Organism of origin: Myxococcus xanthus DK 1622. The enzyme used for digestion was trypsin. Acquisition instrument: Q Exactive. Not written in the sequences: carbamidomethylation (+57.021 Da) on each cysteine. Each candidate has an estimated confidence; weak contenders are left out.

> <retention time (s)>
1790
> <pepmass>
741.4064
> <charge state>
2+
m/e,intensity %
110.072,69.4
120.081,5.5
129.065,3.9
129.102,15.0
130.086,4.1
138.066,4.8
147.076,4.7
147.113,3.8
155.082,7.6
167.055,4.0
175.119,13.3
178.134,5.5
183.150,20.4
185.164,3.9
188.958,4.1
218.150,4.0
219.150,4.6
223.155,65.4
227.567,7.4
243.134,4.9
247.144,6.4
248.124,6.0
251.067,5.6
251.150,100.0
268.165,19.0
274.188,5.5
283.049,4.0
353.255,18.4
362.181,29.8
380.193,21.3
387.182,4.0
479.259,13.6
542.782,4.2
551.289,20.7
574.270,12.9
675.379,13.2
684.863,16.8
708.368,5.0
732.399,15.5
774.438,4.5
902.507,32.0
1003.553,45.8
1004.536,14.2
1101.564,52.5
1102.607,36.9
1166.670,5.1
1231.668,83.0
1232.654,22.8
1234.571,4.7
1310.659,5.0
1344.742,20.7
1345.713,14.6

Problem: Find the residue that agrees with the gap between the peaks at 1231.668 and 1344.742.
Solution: The step is 113.074; leucine or isoleucine (L/I) has residue mass 113.084 and matches it.

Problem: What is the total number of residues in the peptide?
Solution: 15 residues in total.

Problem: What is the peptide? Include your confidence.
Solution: HLEVTGAVGALGTTR - 0.99

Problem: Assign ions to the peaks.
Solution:
- 251.150: b2
- 1231.668: y13
- 110.072: imm H
- 223.155: a2
- 1003.553: y11
- 902.507: y10
- 362.181: b3-H2O
- 380.193: b3
- 1344.742: y14
- 732.399: precursor-H2O^2
- 479.259: b4
- 175.119: y1
- 675.379: y7
- 708.368: b7
- 243.134: internal-LE
- 129.065: internal-GA

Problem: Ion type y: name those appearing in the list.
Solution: y1, y7, y10, y11, y13 and y14.

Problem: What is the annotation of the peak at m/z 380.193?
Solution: The m/z 380.193 peak is b3, meaning the first 3 residues (HLE), charge 1+.